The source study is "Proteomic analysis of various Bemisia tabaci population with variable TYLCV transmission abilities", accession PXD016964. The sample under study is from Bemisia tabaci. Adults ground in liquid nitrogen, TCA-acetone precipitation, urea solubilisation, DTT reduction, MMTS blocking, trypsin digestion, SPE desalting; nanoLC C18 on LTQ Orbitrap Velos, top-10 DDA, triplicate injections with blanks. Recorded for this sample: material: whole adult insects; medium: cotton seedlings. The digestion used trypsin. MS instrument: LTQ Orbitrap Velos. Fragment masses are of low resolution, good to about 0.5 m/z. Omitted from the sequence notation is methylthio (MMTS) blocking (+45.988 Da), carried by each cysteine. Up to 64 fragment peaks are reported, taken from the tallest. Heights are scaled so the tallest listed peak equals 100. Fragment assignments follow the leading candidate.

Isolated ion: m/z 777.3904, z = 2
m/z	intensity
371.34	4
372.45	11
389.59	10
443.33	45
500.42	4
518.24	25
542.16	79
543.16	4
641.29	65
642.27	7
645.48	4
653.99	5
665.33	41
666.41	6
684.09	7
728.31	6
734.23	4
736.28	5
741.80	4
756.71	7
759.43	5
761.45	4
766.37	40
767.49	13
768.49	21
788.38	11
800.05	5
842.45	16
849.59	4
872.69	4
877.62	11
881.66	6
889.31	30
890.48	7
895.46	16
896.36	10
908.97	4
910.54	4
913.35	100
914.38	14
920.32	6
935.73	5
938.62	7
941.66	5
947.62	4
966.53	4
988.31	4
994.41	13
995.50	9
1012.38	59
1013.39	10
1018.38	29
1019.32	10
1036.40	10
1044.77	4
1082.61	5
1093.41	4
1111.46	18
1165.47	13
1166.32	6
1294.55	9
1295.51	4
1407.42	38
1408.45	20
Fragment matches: 518.24 y4, 665.33 y5, 766.37 y6, 913.35 y7, 1012.38 y8, 1111.46 y9, 542.16 b5, 641.29 b6, 788.38 b7, 889.31 b8, 1036.40 b9, 1165.47 b10, 1294.55 b11, 1407.42 b12, 895.46 y7-H2O, 994.41 y8-H2O, 1018.38 b9-H2O, 768.49 parent-H2O++, 543.16 b5 13C, 642.27 b6 13C, 666.41 y5 13C, 767.49 y6 13C, 890.48 b8 13C, 914.38 y7 13C, 995.50 y8-H2O 13C, 1013.39 y8 13C, 1019.32 b9-H2O 13C, 1166.32 b10 13C, 1295.51 b11 13C, 1408.45 b12 13C
Interpretation: [Acetyl]-AEEAVVFTFEEIK
Conf.: 0.99
Modifications: acetylation on the N-terminus; Calculated mass: 1552.7661 Da; Precursor mass error: +0.1 ppm; Taxon: Bemisia tabaci; Measured neutral mass: 1552.766 Da; Residues whose order the peaks leave open: A1-A4